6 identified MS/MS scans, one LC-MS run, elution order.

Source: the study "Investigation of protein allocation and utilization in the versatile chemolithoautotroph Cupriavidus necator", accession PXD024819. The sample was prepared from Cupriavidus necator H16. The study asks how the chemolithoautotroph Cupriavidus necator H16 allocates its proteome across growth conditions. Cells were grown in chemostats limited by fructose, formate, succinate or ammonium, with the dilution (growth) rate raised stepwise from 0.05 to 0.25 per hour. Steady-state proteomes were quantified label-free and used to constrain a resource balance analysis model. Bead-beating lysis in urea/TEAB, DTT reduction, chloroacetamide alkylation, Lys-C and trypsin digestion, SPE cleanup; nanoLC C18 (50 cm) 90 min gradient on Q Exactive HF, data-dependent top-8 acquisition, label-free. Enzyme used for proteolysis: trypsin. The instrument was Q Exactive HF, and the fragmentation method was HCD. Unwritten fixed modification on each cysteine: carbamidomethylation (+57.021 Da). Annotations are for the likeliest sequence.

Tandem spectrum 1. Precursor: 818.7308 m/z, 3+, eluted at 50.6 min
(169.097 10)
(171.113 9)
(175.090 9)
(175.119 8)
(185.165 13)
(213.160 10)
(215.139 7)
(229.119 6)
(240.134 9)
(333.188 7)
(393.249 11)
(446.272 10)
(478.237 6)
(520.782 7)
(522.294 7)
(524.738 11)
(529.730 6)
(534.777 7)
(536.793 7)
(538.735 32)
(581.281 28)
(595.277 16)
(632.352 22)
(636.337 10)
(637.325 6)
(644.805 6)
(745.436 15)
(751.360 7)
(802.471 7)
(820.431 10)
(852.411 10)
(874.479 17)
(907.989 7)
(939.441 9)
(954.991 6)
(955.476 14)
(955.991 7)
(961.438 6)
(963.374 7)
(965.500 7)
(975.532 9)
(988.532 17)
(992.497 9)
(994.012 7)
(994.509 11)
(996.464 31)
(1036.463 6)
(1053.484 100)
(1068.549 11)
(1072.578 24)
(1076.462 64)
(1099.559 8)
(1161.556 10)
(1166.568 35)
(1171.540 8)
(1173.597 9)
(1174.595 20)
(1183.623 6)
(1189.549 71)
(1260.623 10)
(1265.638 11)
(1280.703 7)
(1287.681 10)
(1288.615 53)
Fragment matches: internal LG at 171.11; internal IV-28 at 185.17; internal IV at 213.16; b2 at 229.12; y3 at 393.25; y4 at 522.29; b10-18^2+ at 529.73; b10^2+ at 538.74; b11^2+ at 595.28; y5 at 636.34; b12^2+ at 644.81; y6 at 751.36; y7 at 852.41; y8 at 939.44; y9 at 996.46; y10-17 at 1036.46; y10 at 1053.48; b10 at 1076.46; a11 at 1161.56; y11 at 1166.57; b11-18 at 1171.54; b11 at 1189.55; a12 at 1260.62; y12 at 1265.64; b12 at 1288.62
Candidates:
1. LN(+0.98)GDFADRDAIVLGGSTDNEFVK 98%
Taxon: Cupriavidus necator

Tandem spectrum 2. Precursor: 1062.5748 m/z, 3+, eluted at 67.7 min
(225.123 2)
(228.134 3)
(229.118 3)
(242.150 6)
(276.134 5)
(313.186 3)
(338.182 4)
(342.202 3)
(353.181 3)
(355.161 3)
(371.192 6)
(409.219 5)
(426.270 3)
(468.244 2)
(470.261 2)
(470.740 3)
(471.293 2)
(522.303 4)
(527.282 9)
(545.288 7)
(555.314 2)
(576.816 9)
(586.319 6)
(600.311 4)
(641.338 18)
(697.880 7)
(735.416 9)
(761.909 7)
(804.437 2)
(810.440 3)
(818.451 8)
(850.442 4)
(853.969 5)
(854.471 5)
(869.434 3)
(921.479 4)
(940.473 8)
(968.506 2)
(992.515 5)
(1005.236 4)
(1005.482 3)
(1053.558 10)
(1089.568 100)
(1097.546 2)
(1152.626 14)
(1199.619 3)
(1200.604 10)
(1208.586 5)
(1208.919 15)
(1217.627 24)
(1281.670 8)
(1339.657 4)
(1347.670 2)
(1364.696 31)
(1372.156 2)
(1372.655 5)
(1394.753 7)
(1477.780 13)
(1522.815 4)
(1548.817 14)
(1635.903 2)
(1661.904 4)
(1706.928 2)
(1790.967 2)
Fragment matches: internal VE at 229.12; internal LQ at 242.15; internal FQ at 276.13; internal QIA at 313.19; y2 at 338.18; internal ELV at 342.20; internal QEL-18 at 353.18; internal PQE at 355.16; internal QEL at 371.19; y3 at 409.22; internal LQIA at 426.27; internal PQEL at 468.24; internal QELV at 470.26; b9^2+ at 470.74; b5 at 471.29; y4 at 522.30; b10^2+ at 527.28; y10^2+ at 545.29; b11^2+ at 576.82; b6 at 586.32; y11-18^2+ at 600.31; b12^2+ at 641.34; b13^2+ at 697.88; y6 at 735.42; b14^2+ at 761.91; b15^2+ at 818.45; y7 at 850.44; b16^2+ at 853.97; b16^2+ 13C at 854.47; y8 at 921.48; b9 at 940.47; y9 at 992.52; b10 at 1053.56; y10 at 1089.57; b11 at 1152.63; y11-18 at 1199.62; y11-17 at 1200.60; y11 at 1217.63; b12 at 1281.67; y12-17 at 1347.67; y12 at 1364.70; b13 at 1394.75; y13 at 1477.78; b14 at 1522.82; y14 at 1548.82; b15 at 1635.90; y15 at 1661.90; b16 at 1706.93
Candidates:
1. ALSAKDPQELVELQIALFQPAADNVLAYR isolated at M+2 99%
Taxon: Cupriavidus necator

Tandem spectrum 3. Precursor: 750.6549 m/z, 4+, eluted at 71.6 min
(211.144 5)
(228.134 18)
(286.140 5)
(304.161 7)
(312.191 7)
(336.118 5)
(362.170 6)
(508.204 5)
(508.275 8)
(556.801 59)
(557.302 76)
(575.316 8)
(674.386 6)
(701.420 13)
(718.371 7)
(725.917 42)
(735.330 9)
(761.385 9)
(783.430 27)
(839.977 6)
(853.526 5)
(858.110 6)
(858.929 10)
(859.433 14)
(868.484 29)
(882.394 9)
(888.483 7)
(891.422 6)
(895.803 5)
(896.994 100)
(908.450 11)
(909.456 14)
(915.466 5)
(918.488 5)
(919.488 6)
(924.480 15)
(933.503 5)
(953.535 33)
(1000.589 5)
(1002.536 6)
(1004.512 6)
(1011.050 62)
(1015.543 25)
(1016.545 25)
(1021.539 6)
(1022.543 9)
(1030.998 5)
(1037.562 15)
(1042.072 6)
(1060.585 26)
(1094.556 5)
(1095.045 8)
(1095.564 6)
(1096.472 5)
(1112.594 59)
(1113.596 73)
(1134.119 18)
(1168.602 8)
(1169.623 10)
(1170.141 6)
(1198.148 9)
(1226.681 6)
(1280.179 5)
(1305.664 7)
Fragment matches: b3 at 312.19; y5-18 at 557.30; y5 at 575.32; y6 at 674.39; y22^3+ at 858.11; y14^2+ at 858.93; y14^2+ 13C at 859.43; y23^3+ at 895.80; y15^2+ at 915.47; y8 at 924.48; y24^3+ at 933.50; y9 at 1037.56; y18^2+ at 1094.56; y10 at 1168.60; y11 at 1305.66
Candidates:
1. TPILGTIIKDDLPWQHMLSYVESAIR isolated at M+3 90%
Taxon: Cupriavidus necator

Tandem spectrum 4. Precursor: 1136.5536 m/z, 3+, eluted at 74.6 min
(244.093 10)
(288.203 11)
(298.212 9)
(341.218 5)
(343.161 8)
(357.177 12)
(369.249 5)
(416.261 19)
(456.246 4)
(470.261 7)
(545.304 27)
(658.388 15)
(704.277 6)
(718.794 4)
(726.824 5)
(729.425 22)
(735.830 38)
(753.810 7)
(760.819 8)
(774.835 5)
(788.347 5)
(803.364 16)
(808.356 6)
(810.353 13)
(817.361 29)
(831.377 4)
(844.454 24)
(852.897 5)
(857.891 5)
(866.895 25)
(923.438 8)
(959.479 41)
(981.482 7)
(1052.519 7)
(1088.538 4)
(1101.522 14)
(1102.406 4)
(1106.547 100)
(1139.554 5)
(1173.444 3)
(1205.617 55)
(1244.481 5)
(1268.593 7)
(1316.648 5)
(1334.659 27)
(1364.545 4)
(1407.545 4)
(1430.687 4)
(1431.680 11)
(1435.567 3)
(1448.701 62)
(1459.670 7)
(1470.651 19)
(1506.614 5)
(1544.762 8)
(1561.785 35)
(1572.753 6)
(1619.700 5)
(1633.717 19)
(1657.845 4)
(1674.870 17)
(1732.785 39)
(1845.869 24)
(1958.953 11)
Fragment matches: internal NE at 244.09; y2 at 288.20; b3 at 298.21; internal IIN at 341.22; internal NEV at 343.16; internal INE at 357.18; b4 at 369.25; y3 at 416.26; internal INEV at 456.25; internal IINE at 470.26; y4 at 545.30; y5 at 658.39; b15-18^2+ at 726.82; y6 at 729.43; b15^2+ at 735.83; b16-18^2+ at 808.36; b16^2+ at 817.36; y7 at 844.45; b17-18^2+ at 857.89; b17^2+ at 866.90; b18^2+ at 923.44; y8 at 959.48; b10 at 981.48; b11 at 1052.52; y9-18 at 1088.54; b21^2+ at 1101.52; y9 at 1106.55; b12 at 1139.55; y10 at 1205.62; b13 at 1268.59; y11-18 at 1316.65; y11 at 1334.66; y12-18 at 1430.69; b27^2+ at 1431.68; y12 at 1448.70; b15 at 1470.65; y13-17 at 1544.76; y13 at 1561.79; b16 at 1633.72; y14-17 at 1657.85; y14 at 1674.87; b17 at 1732.79; b18 at 1845.87; b19 at 1958.95
Candidates:
1. LLAAGSEMAHASESDYVIINEVFDDALEQLR isolated at M+1 99%
Taxon: Cupriavidus necator

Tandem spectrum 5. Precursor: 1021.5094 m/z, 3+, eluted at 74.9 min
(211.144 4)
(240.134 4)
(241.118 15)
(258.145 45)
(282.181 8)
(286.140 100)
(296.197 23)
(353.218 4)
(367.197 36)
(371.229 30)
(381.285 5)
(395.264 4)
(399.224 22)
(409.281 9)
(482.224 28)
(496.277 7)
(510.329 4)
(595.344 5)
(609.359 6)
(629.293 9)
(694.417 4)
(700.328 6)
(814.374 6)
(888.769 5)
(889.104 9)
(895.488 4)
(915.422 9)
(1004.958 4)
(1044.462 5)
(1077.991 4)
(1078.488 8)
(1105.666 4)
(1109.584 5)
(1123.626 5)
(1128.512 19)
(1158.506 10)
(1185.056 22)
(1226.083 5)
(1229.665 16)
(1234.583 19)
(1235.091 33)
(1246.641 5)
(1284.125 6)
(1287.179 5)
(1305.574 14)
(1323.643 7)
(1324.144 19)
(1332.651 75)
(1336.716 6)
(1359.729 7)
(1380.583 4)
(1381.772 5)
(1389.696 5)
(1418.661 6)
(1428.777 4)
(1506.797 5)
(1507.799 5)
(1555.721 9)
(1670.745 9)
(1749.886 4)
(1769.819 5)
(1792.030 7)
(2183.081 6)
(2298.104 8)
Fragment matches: internal LP at 211.14; a3 at 258.15; b3 at 286.14; internal PVV at 296.20; y3 at 367.20; a4 at 371.23; b4 at 399.22; internal LPVV at 409.28; y4 at 482.22; b5 at 496.28; internal PVVLT at 510.33; b6 at 595.34; y5 at 629.29; b7 at 694.42; y6 at 700.33; y7 at 814.37; y8 at 915.42; y17-17^2+ at 1004.96; y9 at 1044.46; y18^2+ at 1077.99; y18^2+ 13C at 1078.49; y19^2+ at 1128.51; y10 at 1158.51; y20^2+ at 1185.06; y21-17^2+ at 1226.08; y21^2+ at 1234.58; y21^2+ 13C at 1235.09; y22^2+ at 1284.13; y11 at 1305.57; y23-18^2+ at 1323.64; y23-17^2+ at 1324.14; y23^2+ at 1332.65; y12 at 1418.66; b14 at 1507.80; y13 at 1555.72; y14 at 1670.75; y15 at 1769.82
Candidates:
1. N(+0.98)GLLPVVLTEQQVDHLFNETNAFN(+0.98)GYK 95%
Taxon: Cupriavidus necator

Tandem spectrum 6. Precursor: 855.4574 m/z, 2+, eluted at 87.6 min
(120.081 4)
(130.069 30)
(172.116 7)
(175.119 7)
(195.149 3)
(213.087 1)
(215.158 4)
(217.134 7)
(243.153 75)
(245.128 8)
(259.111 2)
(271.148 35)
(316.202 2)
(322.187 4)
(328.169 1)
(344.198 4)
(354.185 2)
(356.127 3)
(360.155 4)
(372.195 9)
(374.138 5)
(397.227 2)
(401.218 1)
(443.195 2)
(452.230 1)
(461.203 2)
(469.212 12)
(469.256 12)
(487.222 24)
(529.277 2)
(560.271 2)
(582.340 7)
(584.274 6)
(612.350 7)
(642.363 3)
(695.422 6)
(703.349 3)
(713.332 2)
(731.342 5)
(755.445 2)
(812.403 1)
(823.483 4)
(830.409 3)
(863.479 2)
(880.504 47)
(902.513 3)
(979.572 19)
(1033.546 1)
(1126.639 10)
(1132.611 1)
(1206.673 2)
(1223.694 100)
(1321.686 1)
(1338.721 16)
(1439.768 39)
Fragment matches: Imm-F at 120.08; y1 at 175.12; internal DP at 213.09; internal PF-28 at 217.13; a2 at 243.15; internal PF at 245.13; b2 at 271.15; y2 at 322.19; a3 at 344.20; b3-18 at 354.19; internal DPF at 360.16; b3 at 372.20; internal PFVG at 401.22; y3-17 at 452.23; internal TDPF at 461.20; b4-18 at 469.21; y3 at 469.26; b4 at 487.22; internal PFVGQ at 529.28; y4 at 582.34; b5 at 584.27; y10^2+ at 612.35; internal PFVGQL at 642.36; y5 at 695.42; a6 at 703.35; b6-18 at 713.33; b6 at 731.34; b7-18 at 812.40; y6 at 823.48; b7 at 830.41; y7-17 at 863.48; y7 at 880.50; y8 at 979.57; y9 at 1126.64; y10-17 at 1206.67; y10 at 1223.69; y11-17 at 1321.69; y11 at 1338.72; y12 at 1439.77
Candidates:
1. (+26.02)-IMTDPFVGQLIFFR 85%
Taxon: Cupriavidus necator